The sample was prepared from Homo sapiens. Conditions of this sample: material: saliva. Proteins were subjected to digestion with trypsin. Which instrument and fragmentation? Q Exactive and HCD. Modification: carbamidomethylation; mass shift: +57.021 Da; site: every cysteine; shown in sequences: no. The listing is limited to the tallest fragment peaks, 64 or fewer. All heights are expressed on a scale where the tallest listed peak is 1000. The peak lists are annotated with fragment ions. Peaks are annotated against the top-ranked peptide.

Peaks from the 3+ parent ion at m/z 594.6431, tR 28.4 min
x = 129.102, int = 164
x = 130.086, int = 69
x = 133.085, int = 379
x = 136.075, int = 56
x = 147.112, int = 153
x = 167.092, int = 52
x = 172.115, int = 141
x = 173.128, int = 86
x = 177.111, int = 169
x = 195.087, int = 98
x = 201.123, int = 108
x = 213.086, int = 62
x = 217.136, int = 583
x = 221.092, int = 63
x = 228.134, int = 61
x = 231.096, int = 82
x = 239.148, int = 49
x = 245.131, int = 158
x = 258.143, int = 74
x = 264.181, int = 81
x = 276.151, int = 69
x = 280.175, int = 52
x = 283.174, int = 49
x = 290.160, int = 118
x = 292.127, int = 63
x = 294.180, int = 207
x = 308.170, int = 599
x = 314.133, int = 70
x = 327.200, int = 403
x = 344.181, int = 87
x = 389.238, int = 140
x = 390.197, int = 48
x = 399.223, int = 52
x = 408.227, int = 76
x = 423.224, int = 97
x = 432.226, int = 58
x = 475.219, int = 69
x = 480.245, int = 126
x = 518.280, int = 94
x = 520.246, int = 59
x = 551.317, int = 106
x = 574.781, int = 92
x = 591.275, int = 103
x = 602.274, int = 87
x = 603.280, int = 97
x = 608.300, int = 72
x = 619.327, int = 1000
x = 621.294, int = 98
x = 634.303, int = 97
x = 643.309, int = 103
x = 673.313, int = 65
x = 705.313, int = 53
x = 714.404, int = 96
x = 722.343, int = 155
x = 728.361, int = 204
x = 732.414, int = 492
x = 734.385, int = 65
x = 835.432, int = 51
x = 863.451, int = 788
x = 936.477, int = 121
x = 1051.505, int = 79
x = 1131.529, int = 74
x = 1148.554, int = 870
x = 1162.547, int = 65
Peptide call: unidentified